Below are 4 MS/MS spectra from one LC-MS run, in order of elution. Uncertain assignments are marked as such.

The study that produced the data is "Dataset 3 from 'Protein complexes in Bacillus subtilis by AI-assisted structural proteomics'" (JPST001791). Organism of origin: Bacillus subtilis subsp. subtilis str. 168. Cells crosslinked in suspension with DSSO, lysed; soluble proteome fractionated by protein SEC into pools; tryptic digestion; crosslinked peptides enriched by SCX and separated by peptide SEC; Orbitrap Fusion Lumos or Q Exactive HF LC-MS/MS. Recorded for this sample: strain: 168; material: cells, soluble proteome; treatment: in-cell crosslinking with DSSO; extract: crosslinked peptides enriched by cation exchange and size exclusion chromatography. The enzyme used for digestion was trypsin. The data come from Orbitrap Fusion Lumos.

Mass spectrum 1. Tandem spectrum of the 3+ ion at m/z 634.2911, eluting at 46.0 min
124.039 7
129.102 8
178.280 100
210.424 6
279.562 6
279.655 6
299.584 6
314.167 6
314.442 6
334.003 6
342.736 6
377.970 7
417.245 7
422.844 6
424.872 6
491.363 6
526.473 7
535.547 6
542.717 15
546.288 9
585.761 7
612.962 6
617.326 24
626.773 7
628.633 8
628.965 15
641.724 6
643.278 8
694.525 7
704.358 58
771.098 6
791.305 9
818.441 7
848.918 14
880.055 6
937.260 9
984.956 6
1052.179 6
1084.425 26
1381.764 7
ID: KFTQDSDM[Oxidation]DLSAEIER
Chance of being right: 90%
Mods: oxidation on M8
Calculated monoisotopic mass: 1899.8520 Da
Precursor neutral mass: 1899.851 Da
Order taken from the database: K1-D9, I14-R16
Peak annotations: y3 = 417.245, b9²⁺ = 542.717, y4 = 546.288, precursor-CH4SO³⁺ = 612.962, y5 = 617.326, y6 = 704.358, b9 = 1084.425

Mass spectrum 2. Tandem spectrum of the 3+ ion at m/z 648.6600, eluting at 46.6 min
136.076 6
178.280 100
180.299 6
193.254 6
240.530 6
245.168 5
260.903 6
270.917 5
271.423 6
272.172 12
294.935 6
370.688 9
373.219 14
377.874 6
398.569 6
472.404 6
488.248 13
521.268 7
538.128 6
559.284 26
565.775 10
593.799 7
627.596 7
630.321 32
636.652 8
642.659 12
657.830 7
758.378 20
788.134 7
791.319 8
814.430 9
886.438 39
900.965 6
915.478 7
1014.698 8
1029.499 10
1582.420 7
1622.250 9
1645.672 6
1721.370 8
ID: QKTEELVTEGAQAADTPR
Chance of being right: 90%
Mods: none
Calculated monoisotopic mass: 1942.9596 Da
Precursor neutral mass: 1942.958 Da
Order taken from the database: Q1-E9, G10-A11, P17-R18
Peak annotations: y2 = 272.172, y7-H2O²⁺ = 370.688, y3 = 373.219, y4 = 488.248, y5 = 559.284, b11²⁺ = 593.799, y6 = 630.321, precursor-H2O³⁺ = 642.659, b12²⁺ = 657.830, y7 = 758.378, y9 = 886.438

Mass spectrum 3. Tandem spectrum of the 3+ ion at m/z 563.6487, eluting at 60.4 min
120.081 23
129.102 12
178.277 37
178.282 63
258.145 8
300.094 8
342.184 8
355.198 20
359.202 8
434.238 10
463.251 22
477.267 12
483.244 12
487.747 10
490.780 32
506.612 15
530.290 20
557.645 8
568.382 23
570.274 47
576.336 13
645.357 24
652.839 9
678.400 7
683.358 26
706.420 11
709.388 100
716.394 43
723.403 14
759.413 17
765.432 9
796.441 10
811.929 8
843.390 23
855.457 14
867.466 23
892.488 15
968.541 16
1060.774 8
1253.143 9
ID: none found
Precursor neutral mass: 1687.924 Da

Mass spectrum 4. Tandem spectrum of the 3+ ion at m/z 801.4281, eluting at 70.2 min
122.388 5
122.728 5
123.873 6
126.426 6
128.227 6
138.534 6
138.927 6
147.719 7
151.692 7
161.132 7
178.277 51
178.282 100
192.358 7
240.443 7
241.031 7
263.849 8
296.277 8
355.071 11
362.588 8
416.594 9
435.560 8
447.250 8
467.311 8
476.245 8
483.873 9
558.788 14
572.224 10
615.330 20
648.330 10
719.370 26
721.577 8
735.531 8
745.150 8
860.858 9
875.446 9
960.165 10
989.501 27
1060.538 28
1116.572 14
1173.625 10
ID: IRETYPELNIIAGNVATAEATR
Chance of being right: 90%
Mods: none
Calculated monoisotopic mass: 2401.2601 Da
Precursor neutral mass: 2401.262 Da
Order taken from the database: I1-N9, G13-V15, T17-A18, E19-R22
Peak annotations: y4 = 476.245, b9²⁺ = 558.788, b10²⁺ = 615.330, y6 = 648.330, y7 = 719.370, y10 = 989.501, y11 = 1060.538, b9 = 1116.572, y12 = 1173.625